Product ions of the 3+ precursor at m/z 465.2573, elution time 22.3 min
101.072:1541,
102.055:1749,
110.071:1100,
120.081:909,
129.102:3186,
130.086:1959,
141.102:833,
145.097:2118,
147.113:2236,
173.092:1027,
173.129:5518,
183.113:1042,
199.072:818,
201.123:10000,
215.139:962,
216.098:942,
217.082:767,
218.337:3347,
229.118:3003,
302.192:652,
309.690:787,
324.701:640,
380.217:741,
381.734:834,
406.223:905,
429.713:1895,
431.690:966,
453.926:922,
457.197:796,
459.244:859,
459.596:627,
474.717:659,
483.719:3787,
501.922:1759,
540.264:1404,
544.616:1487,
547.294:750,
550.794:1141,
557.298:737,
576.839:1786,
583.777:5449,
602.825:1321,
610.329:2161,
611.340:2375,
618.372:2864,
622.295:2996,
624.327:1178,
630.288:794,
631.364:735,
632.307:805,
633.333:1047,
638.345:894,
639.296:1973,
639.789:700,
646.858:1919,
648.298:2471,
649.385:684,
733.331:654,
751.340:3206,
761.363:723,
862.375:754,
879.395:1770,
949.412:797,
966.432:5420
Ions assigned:
y(1) +K: 147.113
y(3) 2+ +AF: 183.113
y(5) +RQ: 649.385
y(6) 2+ +I: 381.734
y(10) 2+: 611.340
y(11) 2+ +A: 646.858
b(2) +TA: 173.092
b(6): 632.307
b(10) 2+: 550.794
b(11) 2+ +F: 624.327
y(1)-H2O: 129.102
y(1)-NH3: 130.086
y(10)-NH3 2+: 602.825
y(11)-NH3 2+: 638.345
a(2): 145.097
Q immonium: 101.072
E immonium: 102.055
F immonium: 120.081
Top hit: TASSREIRQAFK
Confidence: firm, 99%
Error: +1.9 ppm | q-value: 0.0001 | Order taken from the database: S3-E6, R8-Q9

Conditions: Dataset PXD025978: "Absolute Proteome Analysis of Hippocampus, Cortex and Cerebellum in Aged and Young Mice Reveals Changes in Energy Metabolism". Origin (species): Mus musculus. Sample details: strain: C57BL/10J; extract: SDS lysate, MED FASP LysC and trypsin digest. Proteins were cut into peptides with trypsin. Mass spectrometer: Q Exactive HF. Fragmentation method: HCD.